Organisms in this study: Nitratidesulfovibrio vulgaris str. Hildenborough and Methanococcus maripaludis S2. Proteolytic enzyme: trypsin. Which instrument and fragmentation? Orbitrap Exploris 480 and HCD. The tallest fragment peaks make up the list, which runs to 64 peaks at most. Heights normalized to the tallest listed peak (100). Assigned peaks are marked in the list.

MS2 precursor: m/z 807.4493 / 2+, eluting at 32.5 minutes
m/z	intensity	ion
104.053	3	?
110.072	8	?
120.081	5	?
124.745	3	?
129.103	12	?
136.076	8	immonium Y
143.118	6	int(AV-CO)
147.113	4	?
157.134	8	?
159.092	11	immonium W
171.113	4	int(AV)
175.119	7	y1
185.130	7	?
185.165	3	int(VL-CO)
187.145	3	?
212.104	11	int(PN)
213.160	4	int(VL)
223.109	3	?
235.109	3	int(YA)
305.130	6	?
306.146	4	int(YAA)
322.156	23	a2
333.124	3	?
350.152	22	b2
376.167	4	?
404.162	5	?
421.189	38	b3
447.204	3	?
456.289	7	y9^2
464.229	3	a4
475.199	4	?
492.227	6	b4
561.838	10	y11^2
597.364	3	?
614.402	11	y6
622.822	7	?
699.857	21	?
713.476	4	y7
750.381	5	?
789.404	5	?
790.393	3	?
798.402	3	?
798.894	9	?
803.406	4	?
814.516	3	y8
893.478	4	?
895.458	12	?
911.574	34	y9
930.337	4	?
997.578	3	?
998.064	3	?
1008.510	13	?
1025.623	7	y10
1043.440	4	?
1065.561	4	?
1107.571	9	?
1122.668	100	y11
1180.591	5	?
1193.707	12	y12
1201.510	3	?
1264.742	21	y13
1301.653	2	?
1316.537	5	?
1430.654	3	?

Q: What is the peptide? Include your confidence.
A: WYAAPNPTVGAVLVR (prob. 99%)

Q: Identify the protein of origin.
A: Riboflavin biosynthesis protein RibD (ribD, Q72CT2, Nitratidesulfovibrio vulgaris), residues 21 to 35.

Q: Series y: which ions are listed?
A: y1, y6, y7, y8, y9, y10, y11, y12 and y13.

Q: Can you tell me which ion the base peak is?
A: It is y11 at m/z 1122.668: the last 11 residues (PNPTVGAVLVR), charge 1+.